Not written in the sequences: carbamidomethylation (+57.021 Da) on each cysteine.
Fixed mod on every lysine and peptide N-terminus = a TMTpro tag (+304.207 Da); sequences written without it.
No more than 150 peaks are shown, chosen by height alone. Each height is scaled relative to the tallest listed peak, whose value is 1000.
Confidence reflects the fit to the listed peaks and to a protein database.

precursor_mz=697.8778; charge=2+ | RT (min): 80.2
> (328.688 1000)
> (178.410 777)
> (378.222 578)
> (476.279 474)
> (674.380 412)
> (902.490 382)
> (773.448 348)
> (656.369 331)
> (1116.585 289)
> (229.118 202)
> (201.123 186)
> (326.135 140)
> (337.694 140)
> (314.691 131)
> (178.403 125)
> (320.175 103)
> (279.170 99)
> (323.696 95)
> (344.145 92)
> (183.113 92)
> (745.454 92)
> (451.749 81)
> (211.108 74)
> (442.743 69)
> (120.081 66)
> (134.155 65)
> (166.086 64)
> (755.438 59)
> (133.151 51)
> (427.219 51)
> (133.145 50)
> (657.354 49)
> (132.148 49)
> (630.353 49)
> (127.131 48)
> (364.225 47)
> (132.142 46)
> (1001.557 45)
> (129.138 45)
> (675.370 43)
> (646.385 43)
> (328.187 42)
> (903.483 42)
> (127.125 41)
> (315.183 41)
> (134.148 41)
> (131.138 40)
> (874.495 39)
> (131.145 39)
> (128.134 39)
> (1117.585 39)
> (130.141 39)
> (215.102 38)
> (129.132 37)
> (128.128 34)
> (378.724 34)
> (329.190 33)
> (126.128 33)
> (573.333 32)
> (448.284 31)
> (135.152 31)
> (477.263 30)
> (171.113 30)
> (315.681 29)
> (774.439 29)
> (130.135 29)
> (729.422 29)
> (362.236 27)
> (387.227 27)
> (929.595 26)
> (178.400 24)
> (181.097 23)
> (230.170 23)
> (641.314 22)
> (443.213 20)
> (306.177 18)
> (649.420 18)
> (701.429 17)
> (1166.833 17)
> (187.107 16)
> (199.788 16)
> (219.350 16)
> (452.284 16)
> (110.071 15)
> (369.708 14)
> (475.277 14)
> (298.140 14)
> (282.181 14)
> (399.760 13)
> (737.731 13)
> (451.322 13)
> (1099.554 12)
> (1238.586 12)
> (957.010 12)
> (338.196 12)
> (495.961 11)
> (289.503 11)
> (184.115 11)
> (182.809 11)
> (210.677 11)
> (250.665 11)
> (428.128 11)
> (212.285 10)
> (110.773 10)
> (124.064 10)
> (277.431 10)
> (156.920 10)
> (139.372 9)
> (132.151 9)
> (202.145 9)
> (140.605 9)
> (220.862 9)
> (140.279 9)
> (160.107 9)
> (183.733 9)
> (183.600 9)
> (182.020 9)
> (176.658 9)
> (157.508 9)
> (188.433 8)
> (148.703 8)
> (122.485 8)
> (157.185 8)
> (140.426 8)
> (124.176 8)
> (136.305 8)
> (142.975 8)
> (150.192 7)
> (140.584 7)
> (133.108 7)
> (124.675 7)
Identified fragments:
m/z 166.086: y1 +F
m/z 279.170: y2 +L
m/z 362.236: b1 +G
m/z 476.279: b2 +N
m/z 573.333: b3 +P
m/z 674.380: b4 +T
m/z 773.448: b5 +V
m/z 902.490: b6 +E
m/z 1001.557: b7 +V
m/z 1116.585: b8 +D
m/z 656.369: b4-H2O
m/z 657.354: b4-NH3
m/z 755.438: b5-H2O
m/z 1099.554: b8-NH3
m/z 448.284: a2
m/z 646.385: a4
m/z 745.454: a5
m/z 874.495: a6
m/z 326.135: int EVD-H2O
m/z 328.187: int VEV
m/z 344.145: int EVD
m/z 427.219: int PTVE
m/z 443.213: int VEVD
m/z 641.314: int PTVEVD
m/z 120.081: imm(F)
m/z 126.128: reporter
m/z 127.125: reporter
m/z 127.131: reporter
m/z 128.128: reporter
m/z 128.134: reporter
m/z 129.132: reporter
m/z 129.138: reporter
m/z 130.135: reporter
m/z 130.141: reporter
m/z 131.138: reporter
m/z 131.145: reporter
m/z 132.142: reporter
m/z 132.148: reporter
m/z 132.151: reporter
m/z 133.145: reporter
m/z 133.151: reporter
m/z 134.148: reporter
m/z 134.155: reporter
m/z 135.152: reporter
m/z 1117.585: b8 iso1
ID: GNPTVEVDLF (confidence 99%)
Mods: only the fixed ones
Molecular formula: C57[13C]7H100N12[15N]2O20
Cleavages seen: 9 of 9
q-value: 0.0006
Source protein: Alpha-enolase (ENO1, P06733)
Peptide ends: one end was not made by the enzyme

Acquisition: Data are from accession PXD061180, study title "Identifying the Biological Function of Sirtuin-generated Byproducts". The sample derives from Homo sapiens. The sample: strain: HCT116; material: cell lysate; extract: soluble fraction after 48-58 °C heat gradient; multiplexed treatments: water control, O-acetyl-ADP-ribose, ADP-ribose, nicotinamide, NAD, AMP (1 mM each). Digested with trypsin. Instrument: Orbitrap Fusion Lumos (fragmentation by HCD).